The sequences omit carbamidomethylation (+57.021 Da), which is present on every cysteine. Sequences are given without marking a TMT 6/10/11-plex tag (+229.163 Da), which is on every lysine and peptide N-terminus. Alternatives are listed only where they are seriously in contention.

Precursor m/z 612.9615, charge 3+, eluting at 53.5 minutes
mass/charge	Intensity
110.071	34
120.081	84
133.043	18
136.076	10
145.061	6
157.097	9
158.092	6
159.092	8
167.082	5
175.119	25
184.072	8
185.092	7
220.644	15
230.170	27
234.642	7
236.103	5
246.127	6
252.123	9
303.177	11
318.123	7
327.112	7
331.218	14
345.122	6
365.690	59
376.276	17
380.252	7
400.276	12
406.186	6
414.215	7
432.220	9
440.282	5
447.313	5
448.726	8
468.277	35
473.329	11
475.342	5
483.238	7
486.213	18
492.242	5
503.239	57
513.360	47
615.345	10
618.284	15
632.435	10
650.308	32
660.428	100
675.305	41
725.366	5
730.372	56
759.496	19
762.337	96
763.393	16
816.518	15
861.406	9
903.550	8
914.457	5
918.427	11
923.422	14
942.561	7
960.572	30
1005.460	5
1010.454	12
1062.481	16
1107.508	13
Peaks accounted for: {"175.119": "y(1)", "406.186": "y(3)", "503.239": "y(4)", "252.123": "y(4) 2+", "650.308": "y(5)", "763.393": "y(6)", "923.422": "y(7)", "1010.454": "y(8)", "1107.508": "y(9)", "331.218": "b(1)", "468.277": "b(2)", "234.642": "b(2) 2+", "615.345": "b(3)", "730.372": "b(4)", "365.690": "b(4) 2+", "414.215": "b(5) 2+", "914.457": "b(6)", "158.092": "y(1)-NH3", "318.123": "y(2)-NH3", "486.213": "y(4)-NH3", "448.726": "b(6)-H2O 2+", "440.282": "a(2)", "157.097": "internal-PS-CO", "167.082": "internal-PS-H2O", "185.092": "internal-PS", "327.112": "internal-PSC-H2O", "345.122": "internal-PSC", "110.071": "imm H", "120.081": "imm F", "133.043": "imm C(cam)", "230.170": "intact tag"}
Matches:
1. THFDPSCLFPACR 0.99
Modifications: only the fixed ones | Elemental formula: C78[13C]4H122N21[15N]O22S2 | Calculated mass: 1835.8650 Da | Mass error: -1.3 ppm | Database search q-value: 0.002 | Source protein: Carbonic anhydrase 3 (Ca3, P16015) | Neutral mass: 1835.863 Da | Cleavage: one end was not made by the enzyme

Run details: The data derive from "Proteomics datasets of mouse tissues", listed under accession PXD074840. organism=Mus musculus. Sample details: strain: C57BL/6N; sex: male and female mixed in TMT set. Enzyme: trypsin. Acquired on Orbitrap Exploris 240 with HCD.